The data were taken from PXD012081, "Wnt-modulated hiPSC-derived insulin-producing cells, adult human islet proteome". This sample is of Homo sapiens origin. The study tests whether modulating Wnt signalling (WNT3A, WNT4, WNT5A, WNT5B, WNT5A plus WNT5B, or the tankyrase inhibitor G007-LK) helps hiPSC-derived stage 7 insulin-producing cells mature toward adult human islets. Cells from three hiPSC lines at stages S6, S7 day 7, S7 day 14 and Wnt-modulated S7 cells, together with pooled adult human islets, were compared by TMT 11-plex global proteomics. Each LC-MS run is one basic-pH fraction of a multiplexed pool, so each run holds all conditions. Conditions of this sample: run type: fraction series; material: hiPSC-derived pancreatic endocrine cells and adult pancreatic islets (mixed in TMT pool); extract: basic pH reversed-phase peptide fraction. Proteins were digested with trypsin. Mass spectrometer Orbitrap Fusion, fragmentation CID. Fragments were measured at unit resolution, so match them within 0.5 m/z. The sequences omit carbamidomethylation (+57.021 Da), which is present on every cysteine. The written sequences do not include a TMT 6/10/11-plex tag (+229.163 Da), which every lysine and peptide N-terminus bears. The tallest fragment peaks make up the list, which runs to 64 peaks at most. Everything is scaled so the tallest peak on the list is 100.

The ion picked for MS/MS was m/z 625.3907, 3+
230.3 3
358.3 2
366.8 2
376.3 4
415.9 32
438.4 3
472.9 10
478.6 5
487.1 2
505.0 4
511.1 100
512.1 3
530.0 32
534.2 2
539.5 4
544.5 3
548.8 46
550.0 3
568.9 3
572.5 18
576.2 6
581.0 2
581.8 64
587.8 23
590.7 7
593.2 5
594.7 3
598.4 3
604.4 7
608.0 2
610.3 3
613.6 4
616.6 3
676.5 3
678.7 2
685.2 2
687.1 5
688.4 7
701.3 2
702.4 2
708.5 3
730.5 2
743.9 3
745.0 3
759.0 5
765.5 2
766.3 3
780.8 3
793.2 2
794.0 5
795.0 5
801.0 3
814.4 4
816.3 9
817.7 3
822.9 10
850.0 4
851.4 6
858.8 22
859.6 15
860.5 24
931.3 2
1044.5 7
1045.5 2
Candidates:
  QKDIDKDLVI: 0.90
Mods: only the fixed ones; Molecular formula: C76[13C]12H151N16[15N]3O24; Calculated monoisotopic mass: 1873.1493 Da; Mass error: +0.5 ppm; Explained intensity: 51%; Bond coverage: 7 of 9; From protein: SPARC (SPARC, P09486); Position in protein: 294-303; Organism: Homo sapiens; Order not shown by the fragments: K2-D3, I4-D5
Peak assignments: 415.9 (b3++), 511.1 (b7+++), 530.0 (b5++), 548.8 (b8+++), 581.8 (b9+++), 708.5 (b6++), 759.0 (y9++), 816.3 (y5), 822.9 (b8++)